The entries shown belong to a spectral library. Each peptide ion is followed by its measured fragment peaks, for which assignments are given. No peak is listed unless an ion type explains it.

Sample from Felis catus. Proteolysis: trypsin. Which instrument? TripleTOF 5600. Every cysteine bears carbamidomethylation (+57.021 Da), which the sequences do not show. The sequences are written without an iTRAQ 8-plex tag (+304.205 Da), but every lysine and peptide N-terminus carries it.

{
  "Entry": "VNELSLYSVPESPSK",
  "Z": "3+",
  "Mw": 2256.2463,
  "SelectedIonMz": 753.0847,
  "ions": [
  {"mz": 136.077, "intensity": 46, "ion": "imm Y"},
  {"mz": 199.108, "intensity": 33, "ion": "PE-CO internal"},
  {"mz": 201.125, "intensity": 11, "ion": "LS internal"},
  {"mz": 227.101, "intensity": 32, "ion": "PE internal"},
  {"mz": 244.094, "intensity": 9, "ion": "NE internal"},
  {"mz": 314.134, "intensity": 34, "ion": "PES internal"},
  {"mz": 376.287, "intensity": 9, "ion": "a1"},
  {"mz": 404.280, "intensity": 60, "ion": "b1"},
  {"mz": 518.322, "intensity": 34, "ion": "b2"},
  {"mz": 538.348, "intensity": 19, "ion": "y2"},
  {"mz": 635.401, "intensity": 72, "ion": "y3"},
  {"mz": 647.371, "intensity": 28, "ion": "b3"},
  {"mz": 722.436, "intensity": 59, "ion": "y4"},
  {"mz": 732.460, "intensity": 17, "ion": "a4"},
  {"mz": 760.455, "intensity": 49, "ion": "b4"},
  {"mz": 829.471, "intensity": 100, "ion": "b5-H2O"},
  {"mz": 847.495, "intensity": 73, "ion": "b5"},
  {"mz": 942.554, "intensity": 20, "ion": "b6-H2O"},
  {"mz": 948.539, "intensity": 74, "ion": "y6"},
  {"mz": 960.567, "intensity": 35, "ion": "b6"},
  {"mz": 1192.657, "intensity": 40, "ion": "b8-H2O"},
  {"mz": 1210.665, "intensity": 12, "ion": "b8"},
  {"mz": 1291.728, "intensity": 9, "ion": "b9-H2O"}
]
}
Certainty: high

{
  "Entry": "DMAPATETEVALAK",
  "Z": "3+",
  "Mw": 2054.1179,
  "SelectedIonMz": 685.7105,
  "ions": [
  {"mz": 102.054, "intensity": 3, "ion": "imm E"},
  {"mz": 169.096, "intensity": 4, "ion": "AP internal"},
  {"mz": 203.103, "intensity": 4, "ion": "TE-CO internal"},
  {"mz": 213.087, "intensity": 8, "ion": "TE-H2O internal"},
  {"mz": 231.098, "intensity": 9, "ion": "TE internal"},
  {"mz": 252.135, "intensity": 13, "ion": "PAT-H2O internal"},
  {"mz": 270.145, "intensity": 5, "ion": "PAT internal"},
  {"mz": 300.155, "intensity": 2, "ion": "EVA internal"},
  {"mz": 305.209, "intensity": 5, "ion": "whole tag"},
  {"mz": 420.238, "intensity": 27, "ion": "b1"},
  {"mz": 451.315, "intensity": 26, "ion": "y1"},
  {"mz": 522.355, "intensity": 34, "ion": "y2"},
  {"mz": 523.284, "intensity": 4, "ion": "a2"},
  {"mz": 551.279, "intensity": 31, "ion": "b2"},
  {"mz": 594.323, "intensity": 10, "ion": "a3"},
  {"mz": 622.313, "intensity": 100, "ion": "b3"},
  {"mz": 635.438, "intensity": 18, "ion": "y3"},
  {"mz": 706.473, "intensity": 19, "ion": "y4"},
  {"mz": 719.369, "intensity": 6, "ion": "b4"},
  {"mz": 762.416, "intensity": 3, "ion": "a5"},
  {"mz": 790.405, "intensity": 38, "ion": "b5"},
  {"mz": 805.541, "intensity": 4, "ion": "y5"},
  {"mz": 873.443, "intensity": 16, "ion": "b6-H2O"},
  {"mz": 891.451, "intensity": 16, "ion": "b6"},
  {"mz": 1002.487, "intensity": 8, "ion": "b7-H2O"},
  {"mz": 1020.499, "intensity": 13, "ion": "b7"},
  {"mz": 1103.538, "intensity": 5, "ion": "b8-H2O"},
  {"mz": 1121.554, "intensity": 2, "ion": "b8"},
  {"mz": 1232.578, "intensity": 4, "ion": "b9-H2O"},
  {"mz": 1250.590, "intensity": 6, "ion": "b9"}
]
}
Certainty: high